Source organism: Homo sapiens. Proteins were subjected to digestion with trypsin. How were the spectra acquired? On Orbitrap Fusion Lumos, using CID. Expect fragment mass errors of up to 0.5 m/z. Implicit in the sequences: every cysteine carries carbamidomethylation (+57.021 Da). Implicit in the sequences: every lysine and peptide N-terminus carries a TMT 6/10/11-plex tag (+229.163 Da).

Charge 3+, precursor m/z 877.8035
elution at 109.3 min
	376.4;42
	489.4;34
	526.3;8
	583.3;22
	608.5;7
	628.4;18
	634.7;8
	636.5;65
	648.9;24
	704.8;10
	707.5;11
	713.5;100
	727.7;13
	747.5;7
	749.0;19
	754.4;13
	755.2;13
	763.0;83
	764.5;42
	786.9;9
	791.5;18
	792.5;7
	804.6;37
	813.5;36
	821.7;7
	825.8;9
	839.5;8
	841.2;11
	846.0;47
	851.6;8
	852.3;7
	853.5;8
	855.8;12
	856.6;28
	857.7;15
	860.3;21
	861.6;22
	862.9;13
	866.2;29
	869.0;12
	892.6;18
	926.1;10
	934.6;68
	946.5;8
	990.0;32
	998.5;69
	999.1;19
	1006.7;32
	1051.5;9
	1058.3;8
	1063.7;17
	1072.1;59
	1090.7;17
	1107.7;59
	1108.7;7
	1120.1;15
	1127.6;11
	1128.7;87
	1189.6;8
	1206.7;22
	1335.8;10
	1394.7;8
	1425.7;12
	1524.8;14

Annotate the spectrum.
y1 376.4, y2 489.4, b7 2+ 526.3, b8 2+ 583.3, b3 608.5, y3 636.5, b9 2+ 648.9, b4 707.5, b10 2+ 713.5, y4-NH3 747.5, b11 2+ 763.0, y4 764.5, b12-H2O 2+ 804.6, b12 2+ 813.5, y12 2+ 855.8, b13-H2O 2+ 861.6, y5 892.6, b14 2+ 934.6, b15 2+ 998.5, y6 1006.7, b7 1051.5, b16 2+ 1072.1, y7-NH3 1090.7, y7 1107.7, y7 iso1 1108.7, b17 2+ 1128.7, y8-NH3 1189.6, y8 1206.7, y9 1335.8, b10 1425.7, b11 1524.8

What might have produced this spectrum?
QLHVTNENMEVTNQQFLK
ID confidence: confident, 99%
Lower-ranked matches: n/a